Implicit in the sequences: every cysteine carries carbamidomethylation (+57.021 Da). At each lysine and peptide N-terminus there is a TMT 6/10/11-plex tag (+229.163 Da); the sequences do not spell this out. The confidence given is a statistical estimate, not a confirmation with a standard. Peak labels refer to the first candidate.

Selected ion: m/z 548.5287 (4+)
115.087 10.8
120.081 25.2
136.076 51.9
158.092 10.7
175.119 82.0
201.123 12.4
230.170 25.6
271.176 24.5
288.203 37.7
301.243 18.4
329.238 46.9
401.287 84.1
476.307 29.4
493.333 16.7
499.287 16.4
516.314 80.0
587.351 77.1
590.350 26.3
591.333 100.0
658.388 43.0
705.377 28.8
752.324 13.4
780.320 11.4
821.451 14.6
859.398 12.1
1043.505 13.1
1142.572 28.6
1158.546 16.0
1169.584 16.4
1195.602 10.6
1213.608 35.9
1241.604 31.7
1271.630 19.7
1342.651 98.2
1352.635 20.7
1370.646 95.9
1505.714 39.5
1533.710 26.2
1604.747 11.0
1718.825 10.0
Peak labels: 120.08 [Imm-F]; 136.08 [Imm-Y]; 158.09 [y1-17]; 175.12 [y1]; 230.17 [tag ion]; 271.18 [y2-17]; 288.20 [y2]; 301.24 [a1]; 329.24 [b1]; 401.29 [y3]; 476.31 [b2]; 499.29 [y4-17]; 516.31 [y4]; 587.35 [y5]; 591.33 [b3]; 658.39 [y6]; 705.38 [b4]; 821.45 [y7]; 1158.55 [y10]; 1271.63 [y11]; 1342.65 [a10]; 1352.64 [b10-18]; 1370.65 [b10]; 1505.71 [a11]; 1533.71 [b11]; 1604.75 [b12]
Candidate peptides:
  VFDNSQLVAEYAADIIR, carrying a calcium ion in place of two protons (+37.947 Da) at an undetermined site 0.90
Neutral mass: 2190.086 Da

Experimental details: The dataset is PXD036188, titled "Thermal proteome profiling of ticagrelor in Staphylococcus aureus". Material from Staphylococcus aureus was analysed. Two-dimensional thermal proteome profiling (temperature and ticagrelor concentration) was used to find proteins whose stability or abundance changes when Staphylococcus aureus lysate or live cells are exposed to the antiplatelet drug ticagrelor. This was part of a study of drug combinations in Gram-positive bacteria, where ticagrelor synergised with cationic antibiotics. Experimental condition: tmt mix: ticagrelor doses and temperatures (2D thermal proteome profiling). The protease used was trypsin. The spectra were recorded on Q Exactive.